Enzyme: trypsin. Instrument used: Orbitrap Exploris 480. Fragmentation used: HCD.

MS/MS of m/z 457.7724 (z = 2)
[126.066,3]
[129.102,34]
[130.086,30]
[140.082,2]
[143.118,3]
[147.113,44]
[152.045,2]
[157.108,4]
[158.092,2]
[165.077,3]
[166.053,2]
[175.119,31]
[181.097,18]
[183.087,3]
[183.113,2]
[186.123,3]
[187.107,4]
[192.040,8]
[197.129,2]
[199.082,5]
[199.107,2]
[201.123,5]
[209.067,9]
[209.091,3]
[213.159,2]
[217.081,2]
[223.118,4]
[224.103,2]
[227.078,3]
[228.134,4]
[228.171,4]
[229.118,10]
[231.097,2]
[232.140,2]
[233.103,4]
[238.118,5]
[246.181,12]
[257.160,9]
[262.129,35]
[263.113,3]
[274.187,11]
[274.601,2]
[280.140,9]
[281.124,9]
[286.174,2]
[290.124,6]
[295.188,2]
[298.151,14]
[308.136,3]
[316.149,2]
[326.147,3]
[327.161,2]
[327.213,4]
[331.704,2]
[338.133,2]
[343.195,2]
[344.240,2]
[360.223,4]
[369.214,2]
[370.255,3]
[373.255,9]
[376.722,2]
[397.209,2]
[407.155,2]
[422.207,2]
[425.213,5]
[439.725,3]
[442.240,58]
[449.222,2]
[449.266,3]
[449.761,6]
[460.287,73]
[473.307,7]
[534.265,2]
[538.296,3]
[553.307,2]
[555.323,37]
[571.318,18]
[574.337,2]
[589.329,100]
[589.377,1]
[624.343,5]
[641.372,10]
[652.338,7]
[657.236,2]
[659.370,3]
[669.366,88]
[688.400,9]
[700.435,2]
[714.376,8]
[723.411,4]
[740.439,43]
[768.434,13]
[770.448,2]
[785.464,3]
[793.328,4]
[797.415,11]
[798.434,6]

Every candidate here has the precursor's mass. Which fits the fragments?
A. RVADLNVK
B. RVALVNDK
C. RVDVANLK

A fits best. A count of matched b and y ions gives 10 for A, 4 for B and 3 for C.

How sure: confident, 99%
Peak labels:
mz,ion
129.102,y1-H2O
130.086,y1-NH3
147.113,y1
201.123,DL-CO internal
228.134,LN internal
228.171,y2-H2O
229.118,DL internal
246.181,y2
327.213,b3
343.195,y3-NH3
360.223,y3
425.213,b4-NH3
442.240,b4
473.307,y4
538.296,b5-NH3
555.323,b5
641.372,a6
652.338,b6-NH3
659.370,y6
669.366,b6
740.439,a7
768.434,b7